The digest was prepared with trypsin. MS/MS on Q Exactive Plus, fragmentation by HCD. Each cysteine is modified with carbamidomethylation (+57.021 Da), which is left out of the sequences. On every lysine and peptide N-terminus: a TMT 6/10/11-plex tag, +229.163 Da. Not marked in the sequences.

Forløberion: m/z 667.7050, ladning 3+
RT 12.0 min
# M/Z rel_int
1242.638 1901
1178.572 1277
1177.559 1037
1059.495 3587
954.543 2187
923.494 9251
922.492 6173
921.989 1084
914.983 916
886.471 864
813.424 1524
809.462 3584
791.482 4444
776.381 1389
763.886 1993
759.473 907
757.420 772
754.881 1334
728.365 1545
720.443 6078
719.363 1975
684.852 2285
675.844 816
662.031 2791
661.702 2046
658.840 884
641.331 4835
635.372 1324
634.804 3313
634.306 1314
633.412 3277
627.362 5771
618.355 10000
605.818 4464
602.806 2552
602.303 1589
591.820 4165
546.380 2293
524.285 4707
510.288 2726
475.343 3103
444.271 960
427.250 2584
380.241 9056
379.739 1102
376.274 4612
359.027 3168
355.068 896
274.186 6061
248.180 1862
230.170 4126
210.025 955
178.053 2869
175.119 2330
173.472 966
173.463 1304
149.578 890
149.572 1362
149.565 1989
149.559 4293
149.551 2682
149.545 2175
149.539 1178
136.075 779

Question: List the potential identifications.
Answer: KGDQCYASSAVK
Est. probability: 99%

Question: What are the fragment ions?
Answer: 136.075 is imm(Y) | 230.170 is intact tag | 376.274 is y1 | 380.241 is b3++ | 444.271 is b4++ | 475.343 is y2 | 524.285 is b5++ | 546.380 is y3 | 605.818 is b6++ | 633.412 is y4 | 641.331 is b7++ | 661.702 is prec-H2O+++ | 662.031 is prec-NH3+++ | 675.844 is b8-H2O++ | 684.852 is b8++ | 719.363 is b9-H2O++ | 720.443 is y5 | 728.365 is b9++ | 754.881 is b10-H2O++ | 759.473 is b3 | 763.886 is b10++ | 791.482 is y6 | 813.424 is b11++ | 954.543 is y7 | 1242.638 is y9

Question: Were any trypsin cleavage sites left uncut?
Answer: 1 (after K1).

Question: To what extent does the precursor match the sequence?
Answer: Compared with the calculated m/z (667.7063), the error amounts to -1.9 ppm.

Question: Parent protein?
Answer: Plasma membrane ATPase (CTHT_0008510, G0S027, Chaetomium thermophilum), residues 238 to 249.

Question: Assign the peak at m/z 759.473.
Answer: m/z 759.473 is b3: the first 3 residues (KGD), charge 1+.